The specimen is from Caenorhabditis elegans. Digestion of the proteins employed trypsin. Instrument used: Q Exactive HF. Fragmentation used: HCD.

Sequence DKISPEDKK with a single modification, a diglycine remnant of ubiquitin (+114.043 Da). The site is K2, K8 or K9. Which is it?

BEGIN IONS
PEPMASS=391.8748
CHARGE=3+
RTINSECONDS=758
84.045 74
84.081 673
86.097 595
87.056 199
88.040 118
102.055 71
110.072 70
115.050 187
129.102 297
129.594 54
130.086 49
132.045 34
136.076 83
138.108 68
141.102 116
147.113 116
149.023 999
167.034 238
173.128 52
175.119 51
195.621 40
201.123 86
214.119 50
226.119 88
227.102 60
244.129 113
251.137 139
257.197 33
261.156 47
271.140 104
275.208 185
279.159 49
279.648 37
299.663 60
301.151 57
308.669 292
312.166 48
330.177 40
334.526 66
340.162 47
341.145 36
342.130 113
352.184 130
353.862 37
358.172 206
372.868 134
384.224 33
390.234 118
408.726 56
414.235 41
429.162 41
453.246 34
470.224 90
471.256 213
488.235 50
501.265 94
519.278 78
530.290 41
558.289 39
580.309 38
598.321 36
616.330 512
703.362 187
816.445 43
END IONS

ion(s): y5++ at 308.669, b3 at 471.256 and y5 at 616.330 | fits: K2 | does not fit: K8. Judged by y5++ at 308.669, b3 at 471.256 and y5 at 616.330, the fit is to K2 and not to K9. site: K2 | peptide: DK[GG]ISPEDKK.

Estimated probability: 0.99
Annotation:
imm E-H2O 84.045
imm K-NH3 84.081
imm L/I 86.097
a1 88.040
imm E 102.055
y1-H2O 129.102
y2-NH3++ 129.594
y1-NH3 130.086
y2++ 138.108
y1 147.113
internal IS-CO 173.128
y3++ 195.621
internal IS 201.123
internal PE 227.102
internal DK 244.129
y4-H2O++ 251.137
y2-H2O 257.197
y2 275.208
b4++ 279.648
y5-H2O++ 299.663
y5++ 308.669
a2 330.177
b2-H2O 340.162
b2-NH3 341.145
internal PED 342.130
y6++ 352.184
b2 358.172
y3 390.234
y7++ 408.726
internal SPED 429.162
b3-H2O 453.246
internal PEDK 470.224
b3 471.256
y4-H2O 501.265
y4 519.278
a4 530.290
b4 558.289
y5-H2O 598.321
y5 616.330
y6 703.362
y7 816.445